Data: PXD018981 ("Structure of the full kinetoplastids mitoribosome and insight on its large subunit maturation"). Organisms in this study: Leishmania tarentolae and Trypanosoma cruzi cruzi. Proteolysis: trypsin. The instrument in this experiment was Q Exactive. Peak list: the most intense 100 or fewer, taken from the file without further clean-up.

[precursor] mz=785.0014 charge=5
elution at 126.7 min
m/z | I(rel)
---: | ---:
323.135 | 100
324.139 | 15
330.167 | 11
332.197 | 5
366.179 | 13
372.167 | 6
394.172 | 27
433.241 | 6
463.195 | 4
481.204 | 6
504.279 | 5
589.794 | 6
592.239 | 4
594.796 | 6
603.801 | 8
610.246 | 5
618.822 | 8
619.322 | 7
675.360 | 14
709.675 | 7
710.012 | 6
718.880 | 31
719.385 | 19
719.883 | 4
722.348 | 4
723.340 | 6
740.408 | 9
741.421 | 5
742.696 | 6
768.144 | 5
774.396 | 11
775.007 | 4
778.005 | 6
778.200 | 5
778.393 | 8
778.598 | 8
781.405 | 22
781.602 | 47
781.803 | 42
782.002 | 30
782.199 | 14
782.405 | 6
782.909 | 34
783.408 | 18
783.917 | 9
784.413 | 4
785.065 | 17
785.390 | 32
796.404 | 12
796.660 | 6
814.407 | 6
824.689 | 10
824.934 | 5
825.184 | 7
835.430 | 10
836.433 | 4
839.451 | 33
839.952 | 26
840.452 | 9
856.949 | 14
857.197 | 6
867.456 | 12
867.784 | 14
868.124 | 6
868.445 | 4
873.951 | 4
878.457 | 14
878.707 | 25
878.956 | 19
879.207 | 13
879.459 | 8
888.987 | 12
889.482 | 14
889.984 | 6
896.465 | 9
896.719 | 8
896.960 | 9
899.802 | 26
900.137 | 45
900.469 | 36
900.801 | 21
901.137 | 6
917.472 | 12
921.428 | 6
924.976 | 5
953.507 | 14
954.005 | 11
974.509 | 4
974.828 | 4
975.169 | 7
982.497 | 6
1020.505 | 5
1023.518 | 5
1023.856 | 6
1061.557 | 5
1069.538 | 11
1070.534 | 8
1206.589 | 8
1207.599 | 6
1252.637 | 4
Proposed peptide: QPNASELLFSHPPPKDEQEVLQSLYRPGSATATQGK, probability 0.99
Chemical formula: C172H270N48O57; Intensity explained: 68%; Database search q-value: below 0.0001; From protein: Mitochondrial RNA binding complex 1 subunit (LtaPh_3327400, A0A640KWS6); Location: 415-450; Taxon: Leishmania tarentolae; Measured neutral mass: 3919.971 Da; Order taken from the database: Q1-L8, F9-H11, P13-Q18, Y25-R26, P27-T31, Q34-K36
Peak assignments: b3-NH3 323.135, prec-NH3^5+ 781.602, y25^3+ isotope 900.137, prec-NH3^5+ isotope 781.803, y25^3+ 2nd isotope 900.469, y15^2+ 782.909, y16^2+ 839.451, y14^2+ 718.880, prec-NH3^5+ 2nd isotope 782.002, b4-NH3 394.172, y16^2+ isotope 839.952, y25^3+ 899.802, prec-H2O^5+ 781.405, y25^3+ 3rd isotope 900.801, y14^2+ isotope 719.385, y15^2+ isotope 783.408, b3-NH3 isotope 324.139, y13^2+ 675.360, y18^2+ 953.507, prec-NH3^5+ 3rd isotope 782.199, y17^2+ isotope 889.482, y24^3+ isotope 867.784, y10 917.472, y17^2+ 888.987, y24^3+ 867.456, y15-NH3^2+ 774.396, y18^2+ isotope 954.005, b10-H2O 1069.538, internal SEL 330.167, b8-H2O 835.430, y16^2+ 2nd isotope 840.452, b11-H2O 1206.589, b10-H2O isotope 1070.534, b11-H2O^2+ 603.801, y12^2+ 618.822, y12^2+ isotope 619.322, b5-NH3 481.204, y28^3+ isotope 1023.856, b9-H2O 982.497, y24^3+ 2nd isotope 868.124, y4 433.241, internal FSH 372.167, y17^2+ 2nd isotope 889.984, b11-H2O isotope 1207.599, y3 332.197, y28^3+ 1023.518, b6-NH3 610.246, y5 504.279, b7-H2O 722.348, b8-H2O isotope 836.433, y14^2+ 2nd isotope 719.883